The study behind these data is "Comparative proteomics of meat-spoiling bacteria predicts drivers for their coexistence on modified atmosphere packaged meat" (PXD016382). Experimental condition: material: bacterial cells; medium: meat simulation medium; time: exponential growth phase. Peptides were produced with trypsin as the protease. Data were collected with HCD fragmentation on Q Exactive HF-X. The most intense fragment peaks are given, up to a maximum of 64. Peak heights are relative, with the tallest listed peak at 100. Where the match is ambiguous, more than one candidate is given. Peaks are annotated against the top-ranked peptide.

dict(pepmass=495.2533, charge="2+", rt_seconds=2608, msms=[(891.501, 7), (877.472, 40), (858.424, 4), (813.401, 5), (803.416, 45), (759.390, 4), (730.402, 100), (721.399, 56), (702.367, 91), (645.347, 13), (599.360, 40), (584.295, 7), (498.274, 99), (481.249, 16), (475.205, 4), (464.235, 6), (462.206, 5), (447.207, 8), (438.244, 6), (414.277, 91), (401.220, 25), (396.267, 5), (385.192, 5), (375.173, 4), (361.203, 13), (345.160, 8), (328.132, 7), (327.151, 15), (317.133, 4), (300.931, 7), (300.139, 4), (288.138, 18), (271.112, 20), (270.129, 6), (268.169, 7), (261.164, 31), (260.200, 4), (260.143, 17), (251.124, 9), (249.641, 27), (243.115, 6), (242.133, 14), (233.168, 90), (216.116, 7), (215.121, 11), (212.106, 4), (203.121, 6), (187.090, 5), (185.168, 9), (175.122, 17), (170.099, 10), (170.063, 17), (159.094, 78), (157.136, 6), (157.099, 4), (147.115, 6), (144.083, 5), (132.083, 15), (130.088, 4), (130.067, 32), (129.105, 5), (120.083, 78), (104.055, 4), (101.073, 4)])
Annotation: 175.122: y1 +R, 401.220: y3 +PE, 498.274: y4 +P, 249.641: y4^2+, 645.347: y5 +F, 702.367: y6 +G, 803.416: y7 +T, 288.138: b2 +WT, 345.160: b3 +G, 481.249: y4-17, 270.129: b2-18, 327.151: b3-18, 260.143: a2, 120.083: F immonium, 159.094: W immonium
Top hit: WTGFPPER
Posterior probability: 99%
Mods: none | Molecular formula: C47H64N12O12 | Monoisotopic mass: 988.4767 Da | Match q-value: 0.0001 | Source protein: L-lactate dehydrogenase (ldh, A0A2X0QQL6) | Organism: Brochothrix thermosphacta | Precursor neutral mass: 988.492 Da | Order not fixed by the main ion series: P6-E7